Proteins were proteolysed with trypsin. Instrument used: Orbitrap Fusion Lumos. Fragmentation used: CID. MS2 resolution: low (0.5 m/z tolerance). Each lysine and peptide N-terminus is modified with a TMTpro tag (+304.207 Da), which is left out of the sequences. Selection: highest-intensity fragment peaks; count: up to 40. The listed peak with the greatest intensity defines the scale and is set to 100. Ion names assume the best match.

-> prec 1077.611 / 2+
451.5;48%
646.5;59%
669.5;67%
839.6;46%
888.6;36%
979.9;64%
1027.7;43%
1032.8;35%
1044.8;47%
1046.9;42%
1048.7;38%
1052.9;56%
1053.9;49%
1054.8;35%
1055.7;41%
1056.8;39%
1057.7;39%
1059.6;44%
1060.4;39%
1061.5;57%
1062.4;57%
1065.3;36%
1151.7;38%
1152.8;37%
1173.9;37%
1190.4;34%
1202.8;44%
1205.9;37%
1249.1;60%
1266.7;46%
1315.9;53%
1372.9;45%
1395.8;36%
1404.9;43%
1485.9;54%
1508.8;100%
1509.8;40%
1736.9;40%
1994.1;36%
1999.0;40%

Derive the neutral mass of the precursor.
First m/z − 1.00728, then × 2: 2153.207 Da.

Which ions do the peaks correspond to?
* 1508.8 = y13
* 669.5 = y5
* 646.5 = b3
* 1485.9 = b11
* 1315.9 = b9
* 1266.7 = y11
* 839.6 = y7
* 1372.9 = b10
* 1202.8 = b8
* 1736.9 = y15
* 1509.8 = y13 isotope
* 888.6 = b5
* 1395.8 = y12

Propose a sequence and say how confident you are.
1) LLDLENSLLGLPSFYR | confident

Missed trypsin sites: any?
Zero.

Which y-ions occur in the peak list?
y5, y7, y11, y12, y13 and y15.